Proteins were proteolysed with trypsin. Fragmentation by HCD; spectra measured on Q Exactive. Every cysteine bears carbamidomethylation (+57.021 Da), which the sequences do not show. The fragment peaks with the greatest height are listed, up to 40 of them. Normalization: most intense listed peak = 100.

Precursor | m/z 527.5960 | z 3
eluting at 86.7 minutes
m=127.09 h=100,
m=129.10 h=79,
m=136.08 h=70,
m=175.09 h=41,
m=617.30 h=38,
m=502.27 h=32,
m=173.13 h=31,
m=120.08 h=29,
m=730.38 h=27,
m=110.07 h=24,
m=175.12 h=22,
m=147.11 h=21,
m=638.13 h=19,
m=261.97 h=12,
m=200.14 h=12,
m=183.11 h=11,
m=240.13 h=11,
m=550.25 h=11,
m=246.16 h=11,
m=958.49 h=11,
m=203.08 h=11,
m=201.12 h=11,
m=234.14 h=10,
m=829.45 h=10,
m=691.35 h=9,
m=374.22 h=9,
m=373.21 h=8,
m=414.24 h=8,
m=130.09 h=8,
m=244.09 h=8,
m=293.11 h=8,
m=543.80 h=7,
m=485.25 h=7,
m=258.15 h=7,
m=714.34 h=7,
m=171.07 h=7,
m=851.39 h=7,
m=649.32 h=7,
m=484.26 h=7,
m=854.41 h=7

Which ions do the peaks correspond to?
175.12 y1 +R, 246.16 y2 +A, 374.22 y3 +Q, 502.27 y4 +Q, 617.30 y5 +D, 730.38 y6 +I, 829.45 y7 +V, 958.49 y8 +E, 543.80 y9++ +K, 203.08 b2 +AM, 851.39 b7, 484.26 y4-H2O, 485.25 y4-NH3, 175.09 a2, 550.25 internal YEKE, 136.08 imm(Y)

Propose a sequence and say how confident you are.
AMYEKEVIDQQAR (0.99)

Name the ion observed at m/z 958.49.
At m/z 958.49 the ion is y8, which denotes the last 8 residues (EVIDQQAR), charge 1+.

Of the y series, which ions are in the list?
y1, y2, y3, y4, y5, y6, y7, y8 and y9.